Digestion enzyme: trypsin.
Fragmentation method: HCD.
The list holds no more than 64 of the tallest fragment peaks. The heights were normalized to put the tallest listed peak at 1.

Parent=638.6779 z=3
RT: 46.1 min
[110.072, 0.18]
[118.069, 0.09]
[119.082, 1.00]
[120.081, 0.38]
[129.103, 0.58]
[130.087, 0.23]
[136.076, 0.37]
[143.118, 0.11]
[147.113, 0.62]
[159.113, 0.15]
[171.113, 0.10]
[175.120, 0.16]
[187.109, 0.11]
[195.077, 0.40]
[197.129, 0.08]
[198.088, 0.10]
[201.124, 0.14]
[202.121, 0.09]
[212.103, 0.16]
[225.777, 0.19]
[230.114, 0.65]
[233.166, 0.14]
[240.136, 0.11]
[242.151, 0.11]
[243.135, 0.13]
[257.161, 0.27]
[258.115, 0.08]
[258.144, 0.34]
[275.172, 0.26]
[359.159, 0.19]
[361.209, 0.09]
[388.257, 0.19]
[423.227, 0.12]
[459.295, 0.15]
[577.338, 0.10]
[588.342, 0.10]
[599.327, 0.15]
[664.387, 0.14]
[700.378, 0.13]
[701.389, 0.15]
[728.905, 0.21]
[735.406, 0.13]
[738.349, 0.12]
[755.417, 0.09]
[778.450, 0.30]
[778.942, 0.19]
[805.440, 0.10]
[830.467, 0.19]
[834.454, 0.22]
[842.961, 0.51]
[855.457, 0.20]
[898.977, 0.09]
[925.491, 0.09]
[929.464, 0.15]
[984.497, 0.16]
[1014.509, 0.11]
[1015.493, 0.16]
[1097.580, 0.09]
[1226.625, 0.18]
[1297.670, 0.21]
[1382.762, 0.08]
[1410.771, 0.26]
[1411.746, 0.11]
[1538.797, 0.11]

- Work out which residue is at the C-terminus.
  K = lysine.

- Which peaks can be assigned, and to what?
  147.113 y1+ +K, 275.172 y2+ +Q, 388.257 y3+ +L, 459.295 y4+ +A, 588.342 y5+ +E, 830.467 y7+ +EL, 664.387 y11++, 728.905 y12++ +E, 778.450 y13++ +V, 842.961 y14++ +E, 230.114 b2+ +TQ, 359.159 b3+ +E, 129.103 y1-H2O+, 130.087 y1-NH3+, 257.161 y2-H2O+, 258.144 y2-NH3+, 834.454 y14-NH3++, 212.103 b2-H2O+, 202.121 a2+

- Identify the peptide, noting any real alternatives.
  TQEVEDRLIELEALQK
Match probability: 0.99
Not ruled out: n/a

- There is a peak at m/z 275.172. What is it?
  You are looking at y2+ at m/z 275.172, which corresponds to the last 2 residues (QK), charge 1+.